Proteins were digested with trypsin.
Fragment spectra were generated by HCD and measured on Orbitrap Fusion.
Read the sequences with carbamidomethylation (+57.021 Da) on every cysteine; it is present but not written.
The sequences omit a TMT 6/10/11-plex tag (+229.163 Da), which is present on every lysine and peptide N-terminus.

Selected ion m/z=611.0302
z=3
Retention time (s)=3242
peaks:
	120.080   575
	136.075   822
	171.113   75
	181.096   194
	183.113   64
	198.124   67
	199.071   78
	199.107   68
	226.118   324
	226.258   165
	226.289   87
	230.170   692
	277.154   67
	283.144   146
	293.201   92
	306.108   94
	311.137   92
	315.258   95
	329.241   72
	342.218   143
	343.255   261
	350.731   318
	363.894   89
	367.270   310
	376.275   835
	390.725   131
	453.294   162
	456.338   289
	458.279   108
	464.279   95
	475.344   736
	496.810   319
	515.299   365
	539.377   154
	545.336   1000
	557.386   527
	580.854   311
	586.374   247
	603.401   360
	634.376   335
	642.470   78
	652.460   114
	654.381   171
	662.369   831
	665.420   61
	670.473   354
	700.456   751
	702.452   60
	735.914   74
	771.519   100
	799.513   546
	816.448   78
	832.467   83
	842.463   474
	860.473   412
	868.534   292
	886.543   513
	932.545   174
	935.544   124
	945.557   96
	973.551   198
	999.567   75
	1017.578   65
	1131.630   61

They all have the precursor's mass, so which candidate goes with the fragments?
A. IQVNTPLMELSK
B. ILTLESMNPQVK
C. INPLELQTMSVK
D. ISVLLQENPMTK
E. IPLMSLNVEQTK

B (ILTLESMNPQVK). Ion matches (b and y): 2 for A, 13 for B, 3 for C, 2 for D and 2 for E.

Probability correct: 99%
Peak assignments: int PQ-28 at 198.124, int PQ at 226.118, intact tag at 230.170, a1 at 315.258, y4-17(2+) at 342.218, b1 at 343.255, y4(2+) at 350.731, y1 at 376.275, b2 at 456.338, y2 at 475.344, b3-18 at 539.377, b3 at 557.386, y3-17 at 586.374, y3 at 603.401, b4-18 at 652.460, b4 at 670.473, y4 at 700.456, y11-18(2+) at 735.914, a5 at 771.519, b5 at 799.513, b6-18 at 868.534, b6 at 886.543, b7-18 at 999.567, b7 at 1017.578, b8 at 1131.630